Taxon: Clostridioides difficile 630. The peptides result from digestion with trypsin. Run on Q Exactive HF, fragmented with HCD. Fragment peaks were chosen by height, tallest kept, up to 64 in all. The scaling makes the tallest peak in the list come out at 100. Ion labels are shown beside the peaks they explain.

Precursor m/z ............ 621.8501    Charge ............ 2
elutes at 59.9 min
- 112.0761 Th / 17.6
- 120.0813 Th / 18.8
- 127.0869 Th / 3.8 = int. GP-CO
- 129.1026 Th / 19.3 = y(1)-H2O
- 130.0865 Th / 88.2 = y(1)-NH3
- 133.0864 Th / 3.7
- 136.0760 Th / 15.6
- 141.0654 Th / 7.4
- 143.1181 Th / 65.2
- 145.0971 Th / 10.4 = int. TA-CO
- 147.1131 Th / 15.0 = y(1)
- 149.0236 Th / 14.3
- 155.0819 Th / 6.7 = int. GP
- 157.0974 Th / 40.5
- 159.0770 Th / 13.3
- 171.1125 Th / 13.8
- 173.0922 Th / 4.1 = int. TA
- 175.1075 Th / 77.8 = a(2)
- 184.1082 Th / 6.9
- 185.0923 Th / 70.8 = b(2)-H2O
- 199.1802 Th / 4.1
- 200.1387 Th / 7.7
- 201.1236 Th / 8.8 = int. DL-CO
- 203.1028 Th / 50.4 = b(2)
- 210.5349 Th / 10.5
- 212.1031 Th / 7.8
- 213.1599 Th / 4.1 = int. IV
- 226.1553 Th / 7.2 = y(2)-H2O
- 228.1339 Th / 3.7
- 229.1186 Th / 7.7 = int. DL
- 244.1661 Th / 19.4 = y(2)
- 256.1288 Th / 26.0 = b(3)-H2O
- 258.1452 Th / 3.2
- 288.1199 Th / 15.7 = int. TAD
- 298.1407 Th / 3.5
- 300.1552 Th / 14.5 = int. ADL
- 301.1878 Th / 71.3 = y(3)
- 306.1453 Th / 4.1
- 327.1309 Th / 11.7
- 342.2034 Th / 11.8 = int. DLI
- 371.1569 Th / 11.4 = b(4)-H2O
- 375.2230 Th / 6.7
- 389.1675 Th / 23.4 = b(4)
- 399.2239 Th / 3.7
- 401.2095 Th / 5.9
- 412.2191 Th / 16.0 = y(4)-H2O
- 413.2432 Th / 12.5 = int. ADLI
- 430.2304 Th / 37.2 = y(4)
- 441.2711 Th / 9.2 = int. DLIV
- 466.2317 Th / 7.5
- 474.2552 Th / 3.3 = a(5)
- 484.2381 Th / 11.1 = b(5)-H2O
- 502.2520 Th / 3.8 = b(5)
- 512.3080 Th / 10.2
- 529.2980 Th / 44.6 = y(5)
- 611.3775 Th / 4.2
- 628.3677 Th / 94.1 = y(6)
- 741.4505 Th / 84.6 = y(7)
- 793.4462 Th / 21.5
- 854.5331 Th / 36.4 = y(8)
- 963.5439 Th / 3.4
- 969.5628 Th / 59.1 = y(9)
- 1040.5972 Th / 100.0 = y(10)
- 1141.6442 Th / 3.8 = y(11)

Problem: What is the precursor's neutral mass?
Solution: The value is 1241.686 Da, the product of (m/z − 1.00728) and 2.

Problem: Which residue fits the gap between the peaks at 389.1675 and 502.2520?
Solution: The difference is 113.0845, which corresponds to leucine or isoleucine (L/I), residue mass 113.0841.

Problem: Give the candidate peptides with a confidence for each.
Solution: TTADLIVVEGPK
How sure: very high, 99%